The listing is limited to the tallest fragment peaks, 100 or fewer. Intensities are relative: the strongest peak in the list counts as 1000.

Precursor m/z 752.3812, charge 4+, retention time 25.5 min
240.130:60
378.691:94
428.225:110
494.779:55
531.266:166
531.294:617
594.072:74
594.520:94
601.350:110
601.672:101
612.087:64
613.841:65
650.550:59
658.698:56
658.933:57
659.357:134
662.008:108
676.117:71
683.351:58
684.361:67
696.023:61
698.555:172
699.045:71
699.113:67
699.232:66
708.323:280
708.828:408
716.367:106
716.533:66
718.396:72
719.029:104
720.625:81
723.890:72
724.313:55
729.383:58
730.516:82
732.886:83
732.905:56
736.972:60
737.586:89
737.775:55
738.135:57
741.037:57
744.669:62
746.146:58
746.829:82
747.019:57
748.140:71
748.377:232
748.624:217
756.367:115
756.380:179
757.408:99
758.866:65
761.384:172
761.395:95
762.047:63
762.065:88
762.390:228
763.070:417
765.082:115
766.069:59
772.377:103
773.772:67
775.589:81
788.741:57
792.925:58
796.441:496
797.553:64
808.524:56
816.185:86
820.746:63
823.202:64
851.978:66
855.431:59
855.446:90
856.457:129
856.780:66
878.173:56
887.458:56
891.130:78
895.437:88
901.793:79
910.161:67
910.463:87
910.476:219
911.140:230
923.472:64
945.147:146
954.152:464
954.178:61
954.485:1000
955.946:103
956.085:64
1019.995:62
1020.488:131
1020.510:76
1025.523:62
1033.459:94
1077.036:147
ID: RWTSPQVIKETHKPLGDWRYSYMQ
Confidence in the match: highly likely
Chemical formula: C137H204N38O37S | Intensity explained: 40% | Protein: Delta-1-pyrroline-5-carboxylate dehydrogenase, mitochondrial (Aldh4a1, Q8CHT0)
Labelled peaks:
m/z 1033.459: y7
m/z 708.323: y11(2+)
m/z 772.377: y12(2+)
m/z 955.946: y15(2+)
m/z 1019.995: y16(2+)
m/z 531.266: b4
m/z 756.380: b6
m/z 378.691: b6(2+)
m/z 855.446: b7
m/z 428.225: b7(2+)
m/z 796.441: b13(2+)
m/z 531.294: b13(3+)
m/z 601.350: b15(3+)
m/z 658.698: b17(3+)
m/z 910.476: b22(3+)
m/z 954.152: b23(3+)
m/z 723.890: b12-NH3(2+)
m/z 708.828: y11(2+) 13C
m/z 954.485: b23(3+) 13C
m/z 1020.488: y16(2+) 13C

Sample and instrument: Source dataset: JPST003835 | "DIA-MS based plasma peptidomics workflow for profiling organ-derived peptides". The sample is from Mus musculus. Digestion enzyme: none used. What were the spectra measured on? timsTOF HT.